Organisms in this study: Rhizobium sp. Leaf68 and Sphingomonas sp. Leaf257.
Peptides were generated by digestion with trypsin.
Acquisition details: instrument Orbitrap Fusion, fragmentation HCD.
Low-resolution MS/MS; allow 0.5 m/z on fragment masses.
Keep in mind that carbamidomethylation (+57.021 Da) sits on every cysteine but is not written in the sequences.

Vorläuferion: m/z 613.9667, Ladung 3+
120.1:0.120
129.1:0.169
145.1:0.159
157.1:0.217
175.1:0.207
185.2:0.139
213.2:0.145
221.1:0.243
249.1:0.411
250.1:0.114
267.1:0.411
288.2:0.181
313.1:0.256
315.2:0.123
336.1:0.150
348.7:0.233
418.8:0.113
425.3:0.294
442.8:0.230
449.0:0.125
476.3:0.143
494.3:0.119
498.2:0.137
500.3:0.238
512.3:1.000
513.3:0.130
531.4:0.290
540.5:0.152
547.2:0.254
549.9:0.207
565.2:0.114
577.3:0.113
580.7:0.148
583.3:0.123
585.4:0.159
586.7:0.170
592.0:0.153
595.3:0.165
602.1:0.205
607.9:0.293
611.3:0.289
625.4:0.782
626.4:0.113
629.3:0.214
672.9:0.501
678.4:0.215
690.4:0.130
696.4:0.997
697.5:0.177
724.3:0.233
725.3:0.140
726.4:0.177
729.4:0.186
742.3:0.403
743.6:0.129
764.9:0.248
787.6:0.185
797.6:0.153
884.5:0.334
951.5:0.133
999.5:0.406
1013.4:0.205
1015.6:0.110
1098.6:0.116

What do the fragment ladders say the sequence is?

The neutral mass calculated from the precursor m/z 613.9667 and charge 3+ is 1838.878 Da.

The y ladder begins at 19.018 (water plus a proton) and is read from the C-terminus:
y1 175.1: +156.1 = R
y2 288.2: +113.1 = L/I
y3 425.3: +137.1 = H
y4 512.3: +87.0 = S
y5 625.4: +113.1 = L/I
y6 696.4: +71.0 = A
y8 884.5: +188.1 = maybe G + M, or S + T; order not shown
y9 999.5: +115.0 = D
y10 1098.6: +99.1 = V
The whole peptide (MH+) lies 741.3 above the last y ion, matching unidentified residues

Reading from the N-terminal end, the b series starts at a proton (1.007):
b2 267.1: +266.1 = maybe E + H; order not shown
b ion 629.3: +362.2 = unidentified residues
b ion 742.3: +113.0 = L/I
b ion 1013.4: +271.1 = maybe D + R; order not shown

b 1013.4 plus y 884.5 differs from the neutral mass plus two protons by 57.0 = G
b 1013.4 plus y 696.4 differs from the neutral mass plus two protons by 131.1 = M

These singly charged ions give only part of the sequence: [gap 266.1][gap 362.2]LVDGMALSHLR. Read L as L or I.

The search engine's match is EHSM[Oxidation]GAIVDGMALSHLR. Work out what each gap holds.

EH weighs 266.102, for the gap of 266.1.
SM[Oxidation]GA weighs 362.126, for the gap of 362.2.
The peptide's calculated mass is 1838.877 Da.

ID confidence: secure, 99%
Peaks accounted for:
157.1  y1-H2O
175.1  y1
213.2  y3 2+
249.1  b2-H2O
267.1  b2
288.2  y2
315.2  b6 2+
336.1  b3-H2O
348.7  y6 2+
425.3  y3
442.8  y8 2+
494.3  y4-H2O
498.2  b10-H2O 2+
500.3  y9 2+
512.3  y4
513.3  y4 M+1
549.9  y10 2+
611.3  b6-H2O
625.4  y5
626.4  y5 M+1
629.3  b6
678.4  y6-H2O
696.4  y6
697.5  y6 M+1
724.3  b7-H2O
725.3  b7-H2O M+1
742.3  b7
787.6  y15 2+
884.5  y8
999.5  y9
1013.4  b10
1098.6  y10